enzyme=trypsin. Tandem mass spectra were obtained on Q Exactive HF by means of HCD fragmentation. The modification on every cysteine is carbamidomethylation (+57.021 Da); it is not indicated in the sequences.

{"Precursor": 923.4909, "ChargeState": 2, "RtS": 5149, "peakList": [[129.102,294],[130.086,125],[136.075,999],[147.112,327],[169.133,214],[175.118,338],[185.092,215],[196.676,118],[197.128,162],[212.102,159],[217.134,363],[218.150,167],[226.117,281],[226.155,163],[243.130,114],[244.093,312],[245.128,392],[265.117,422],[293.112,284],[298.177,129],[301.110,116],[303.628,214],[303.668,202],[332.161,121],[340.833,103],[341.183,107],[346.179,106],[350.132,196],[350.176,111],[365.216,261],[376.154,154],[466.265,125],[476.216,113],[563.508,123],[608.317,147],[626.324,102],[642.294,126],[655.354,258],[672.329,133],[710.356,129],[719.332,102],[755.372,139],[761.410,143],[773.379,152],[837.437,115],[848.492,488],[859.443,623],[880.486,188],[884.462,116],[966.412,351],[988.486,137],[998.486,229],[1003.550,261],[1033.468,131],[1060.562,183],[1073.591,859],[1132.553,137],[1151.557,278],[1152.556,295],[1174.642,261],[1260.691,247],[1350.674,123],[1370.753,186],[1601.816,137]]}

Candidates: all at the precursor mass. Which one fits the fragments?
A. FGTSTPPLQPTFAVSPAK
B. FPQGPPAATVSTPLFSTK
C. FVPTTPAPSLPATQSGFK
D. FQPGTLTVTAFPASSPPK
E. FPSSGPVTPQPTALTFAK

FPSSGPVTPQPTALTFAK, labeled E. Matched b and y ions by option: 2 for A, 3 for B, 1 for C, 1 for D and 14 for E.

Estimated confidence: 99%
Annotation: y1-H2O = 129.10, y1-NH3 = 130.09, y1 = 147.11, a2 = 217.13, y2 = 218.15, b2 = 245.13, int. PVT = 298.18, b3 = 332.16, int. SGPV = 341.18, y3 = 365.22, y4 = 466.27, b5 = 476.22, b7 = 672.33, b8-H2O = 755.37, b8 = 773.38, y8 = 848.49, b10 = 998.49, y10 = 1073.59, y11 = 1174.64, y13 = 1370.75